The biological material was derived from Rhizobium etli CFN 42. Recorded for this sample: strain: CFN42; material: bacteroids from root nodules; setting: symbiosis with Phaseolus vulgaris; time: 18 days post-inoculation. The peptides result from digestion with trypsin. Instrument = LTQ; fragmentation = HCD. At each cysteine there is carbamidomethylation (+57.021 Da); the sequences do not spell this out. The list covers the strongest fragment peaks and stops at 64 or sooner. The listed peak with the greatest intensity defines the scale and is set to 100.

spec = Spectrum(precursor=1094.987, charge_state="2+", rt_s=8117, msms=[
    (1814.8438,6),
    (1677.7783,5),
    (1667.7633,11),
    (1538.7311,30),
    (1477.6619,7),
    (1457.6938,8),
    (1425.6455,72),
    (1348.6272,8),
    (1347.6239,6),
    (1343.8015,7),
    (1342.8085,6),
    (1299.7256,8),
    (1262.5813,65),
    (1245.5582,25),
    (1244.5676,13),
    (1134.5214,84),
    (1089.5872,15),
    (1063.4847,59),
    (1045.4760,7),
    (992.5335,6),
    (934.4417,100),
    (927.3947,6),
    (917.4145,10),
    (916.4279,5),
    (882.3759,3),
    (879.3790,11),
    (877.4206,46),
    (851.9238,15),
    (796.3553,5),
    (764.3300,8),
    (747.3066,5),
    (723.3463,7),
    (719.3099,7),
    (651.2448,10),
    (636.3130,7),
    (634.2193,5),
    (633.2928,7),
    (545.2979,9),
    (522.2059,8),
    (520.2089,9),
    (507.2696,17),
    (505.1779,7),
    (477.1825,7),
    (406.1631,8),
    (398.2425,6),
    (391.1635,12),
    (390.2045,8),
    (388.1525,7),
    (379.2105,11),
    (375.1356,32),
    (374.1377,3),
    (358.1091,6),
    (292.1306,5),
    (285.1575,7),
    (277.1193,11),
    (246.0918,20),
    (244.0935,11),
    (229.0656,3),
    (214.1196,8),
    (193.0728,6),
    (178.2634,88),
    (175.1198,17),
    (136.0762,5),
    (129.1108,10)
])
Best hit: MNEFELYQAEGPGSEQGFR, probability 99%
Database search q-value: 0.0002
Protein match: Probable oxidoreductase protein (RHE_CH01346, Q2KAI6)
Residues: 278-296
Protein's organism: Rhizobium etli
Order taken from the database: M1-N2, P12-G13, G17-F18
Ions assigned: immonium Y 136.0762, y1 175.1198, b2-NH3 229.0656, int(NE) 244.0935, b2 246.0918, int(EF) 277.1193, int(YQ) 292.1306, b3-NH3 358.1091, b3 375.1356, y3 379.2105, int(EFE-H2O) 388.1525, int(FEL) 390.2045, int(NEF) 391.1635, int(EFE) 406.1631, b4-NH3 505.1779, y4 507.2696, int(NEFE) 520.2089, b4 522.2059, b5-NH3 634.2193, y5 636.3130, b5 651.2448, y6 723.3463, b6-NH3 747.3066, b6 764.3300, y8 877.4206, y9-H2O 916.4279, y9-NH3 917.4145, b7 927.3947, y9 934.4417, y10-H2O 1045.4760, y10 1063.4847, y11 1134.5214, y12-H2O 1244.5676, y12-NH3 1245.5582, y12 1262.5813, y13 1425.6455, y14 1538.7311, y15 1667.7633, y16 1814.8438